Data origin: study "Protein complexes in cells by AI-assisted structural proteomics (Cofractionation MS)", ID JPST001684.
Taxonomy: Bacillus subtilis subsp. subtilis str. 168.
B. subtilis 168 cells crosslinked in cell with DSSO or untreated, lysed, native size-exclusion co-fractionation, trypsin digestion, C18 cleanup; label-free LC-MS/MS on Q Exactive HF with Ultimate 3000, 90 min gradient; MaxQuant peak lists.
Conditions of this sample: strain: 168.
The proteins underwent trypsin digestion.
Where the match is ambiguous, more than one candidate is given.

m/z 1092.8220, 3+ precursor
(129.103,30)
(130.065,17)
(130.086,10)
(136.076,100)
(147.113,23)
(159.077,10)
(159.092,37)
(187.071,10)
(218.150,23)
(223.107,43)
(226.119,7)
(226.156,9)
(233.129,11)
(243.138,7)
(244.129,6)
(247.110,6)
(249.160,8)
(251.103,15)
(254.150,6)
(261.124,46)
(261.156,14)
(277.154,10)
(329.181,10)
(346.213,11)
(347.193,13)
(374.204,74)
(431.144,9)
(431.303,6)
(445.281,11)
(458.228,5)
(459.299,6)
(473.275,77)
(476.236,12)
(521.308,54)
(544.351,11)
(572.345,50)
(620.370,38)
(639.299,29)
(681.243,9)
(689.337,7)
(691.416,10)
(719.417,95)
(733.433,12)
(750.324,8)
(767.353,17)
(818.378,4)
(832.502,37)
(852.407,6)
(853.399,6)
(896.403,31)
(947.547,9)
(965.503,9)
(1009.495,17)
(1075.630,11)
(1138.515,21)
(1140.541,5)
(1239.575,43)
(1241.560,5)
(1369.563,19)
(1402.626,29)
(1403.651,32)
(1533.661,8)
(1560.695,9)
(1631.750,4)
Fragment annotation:
129.10	y1-H2O
130.09	y1-NH3
136.08	imm Y
147.11	y1
159.08	internal AS
159.09	imm W
187.07	internal GE
218.15	y2
223.11	a2
226.16	internal PK
249.16	internal YL-CO
251.10	b2
277.15	internal YL
329.18	y3-H2O
347.19	y3
431.14	internal GEED
458.23	y4-H2O
476.24	y4
639.30	y5
681.24	b6
689.34	internal PKYNW
750.32	y6-NH3
767.35	y6
852.41	internal PKYNWY
896.40	y7
1009.50	y8
1138.52	y9
1239.58	y10
1241.56	y20-NH3++
1369.56	b11
1402.63	y11
1560.70	y13
1631.75	y14
Interpretation: SYGEEDPKYNWYLASAYTELEQYEEAK
How sure: near certain, 99%
Also possible: -
Chemical formula: C149H206N32O52
Calculated monoisotopic mass: 3275.4459 Da
Bonds covered: 16 of 26
From protein: TPR repeat-containing protein YpiA (ypiA, P54389)
Residues: 334-360